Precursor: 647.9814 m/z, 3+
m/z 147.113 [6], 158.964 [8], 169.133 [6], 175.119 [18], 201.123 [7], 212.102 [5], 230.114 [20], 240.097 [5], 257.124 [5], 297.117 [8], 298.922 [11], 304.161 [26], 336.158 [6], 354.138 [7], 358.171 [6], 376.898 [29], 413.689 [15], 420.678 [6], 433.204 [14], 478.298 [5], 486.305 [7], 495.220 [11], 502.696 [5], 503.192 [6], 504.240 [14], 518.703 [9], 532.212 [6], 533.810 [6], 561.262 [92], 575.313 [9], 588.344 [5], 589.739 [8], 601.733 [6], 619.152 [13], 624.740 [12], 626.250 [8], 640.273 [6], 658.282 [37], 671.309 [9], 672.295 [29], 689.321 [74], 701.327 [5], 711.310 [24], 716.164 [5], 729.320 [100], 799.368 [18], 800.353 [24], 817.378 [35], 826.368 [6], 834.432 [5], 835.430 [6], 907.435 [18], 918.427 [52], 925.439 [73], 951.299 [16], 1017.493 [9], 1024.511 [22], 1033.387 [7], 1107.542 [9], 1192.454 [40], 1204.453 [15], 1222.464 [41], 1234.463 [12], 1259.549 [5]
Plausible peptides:
- EVEHYAPVVTQQGAEER: 99%
Theoretical neutral mass: 1940.9228 Da | Precursor error: -0.2 ppm | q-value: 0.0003 | Species: Nitrososphaera viennensis | Neutral mass: 1940.922 Da
Fragment annotation:
m/z 147.113 [6] unknown, 158.964 [8] unknown, 169.133 [6] unknown, 175.119 [18] y1, 201.123 [7] a2, 212.102 [5] TQ-H2O internal, 230.114 [20] TQ internal, 240.097 [5] unknown, 257.124 [5] QQ internal, 297.117 [8] unknown, 298.922 [11] unknown, 304.161 [26] y2, 336.158 [6] y6-H2O 2+, 354.138 [7] unknown, 358.171 [6] TQQ internal, 376.898 [29] unknown, 413.689 [15] b7 2+, 420.678 [6] unknown, 433.204 [14] y3, 478.298 [5] unknown, 486.305 [7] unknown, 495.220 [11] b4, 502.696 [5] unknown, 503.192 [6] unknown, 504.240 [14] y4, 518.703 [9] unknown, 532.212 [6] unknown, 533.810 [6] unknown, 561.262 [92] y5, 575.313 [9] unknown, 588.344 [5] unknown, 589.739 [8] unknown, 601.733 [6] unknown, 619.152 [13] unknown, 624.740 [12] unknown, 626.250 [8] unknown, 640.273 [6] b5-H2O, 658.282 [37] b5, 671.309 [9] y6-H2O, 672.295 [29] y6-NH3, 689.321 [74] y6, 701.327 [5] a6, 711.310 [24] b6-H2O, 716.164 [5] unknown, 729.320 [100] b6, 799.368 [18] y7-H2O, 800.353 [24] y7-NH3, 817.378 [35] y7, 826.368 [6] b7, 834.432 [5] unknown, 835.430 [6] unknown, 907.435 [18] b8-H2O, 918.427 [52] y8, 925.439 [73] b8, 951.299 [16] unknown, 1017.493 [9] y9, 1024.511 [22] b9, 1033.387 [7] unknown, 1107.542 [9] b10-H2O, 1192.454 [40] unknown, 1204.453 [15] unknown, 1222.464 [41] unknown, 1234.463 [12] unknown, 1259.549 [5] unknown

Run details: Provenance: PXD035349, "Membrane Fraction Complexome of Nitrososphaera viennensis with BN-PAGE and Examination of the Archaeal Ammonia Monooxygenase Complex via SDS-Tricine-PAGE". The biological material was derived from Nitrososphaera viennensis EN76. Proteins were cut into peptides with trypsin. The peptides were measured on Q Exactive HF. Fragment m/z values are singly charged equivalents where a charge could be assigned, and as recorded otherwise.